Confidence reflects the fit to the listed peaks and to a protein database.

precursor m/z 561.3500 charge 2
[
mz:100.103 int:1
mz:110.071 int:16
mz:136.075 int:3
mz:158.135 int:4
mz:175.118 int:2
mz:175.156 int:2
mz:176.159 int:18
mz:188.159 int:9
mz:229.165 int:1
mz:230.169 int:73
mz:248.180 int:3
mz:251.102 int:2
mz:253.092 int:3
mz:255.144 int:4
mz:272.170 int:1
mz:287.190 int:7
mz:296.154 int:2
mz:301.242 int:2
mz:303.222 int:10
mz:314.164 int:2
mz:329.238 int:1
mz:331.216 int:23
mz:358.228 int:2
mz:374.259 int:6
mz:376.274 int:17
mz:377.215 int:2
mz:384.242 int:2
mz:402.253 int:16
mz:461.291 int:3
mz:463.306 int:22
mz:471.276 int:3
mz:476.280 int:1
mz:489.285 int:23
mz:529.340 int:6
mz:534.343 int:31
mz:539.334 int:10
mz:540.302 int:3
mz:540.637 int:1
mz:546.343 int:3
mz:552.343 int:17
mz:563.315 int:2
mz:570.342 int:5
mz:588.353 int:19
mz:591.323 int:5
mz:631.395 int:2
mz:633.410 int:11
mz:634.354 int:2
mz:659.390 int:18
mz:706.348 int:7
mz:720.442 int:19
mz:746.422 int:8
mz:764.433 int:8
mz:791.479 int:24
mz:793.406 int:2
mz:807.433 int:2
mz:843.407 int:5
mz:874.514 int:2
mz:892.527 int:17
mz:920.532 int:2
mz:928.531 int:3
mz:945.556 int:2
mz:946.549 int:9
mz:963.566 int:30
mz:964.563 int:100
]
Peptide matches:
#1 [+229.1629]-TASVASK[+229.1629]: 0.99
Modifications: a TMT 6/10/11-plex tag on the N-terminus and a TMT 6/10/11-plex tag on K7
Molecular formula: C43[13C]8H90N10[15N]2O15
Mass error: -0.3 ppm
Backbone bonds with an ion: 6 of 6
Neutral mass: 1120.685 Da
Peaks accounted for: 230.169: whole tag | 534.343: y3 | 791.479: y6 | 331.216: b1 | 489.285: b3 | 463.306: y2 | 720.442: y5 | 588.353: b4 | 659.390: b5 | 552.343: parent-H2O^2+ | 376.274: y1 | 402.253: b2 | 633.410: y4 | 303.222: a1 | 746.422: b6 | 374.259: a2 | 570.342: b4-H2O | 461.291: a3 | 471.276: b3-H2O | 384.242: b2-H2O | 631.395: a5

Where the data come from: This one is from Nematostella vectensis. Experimental condition: material: decellularized mesoglea (extracellular matrix). Protein cleavage by trypsin. The peptides were measured on Q Exactive.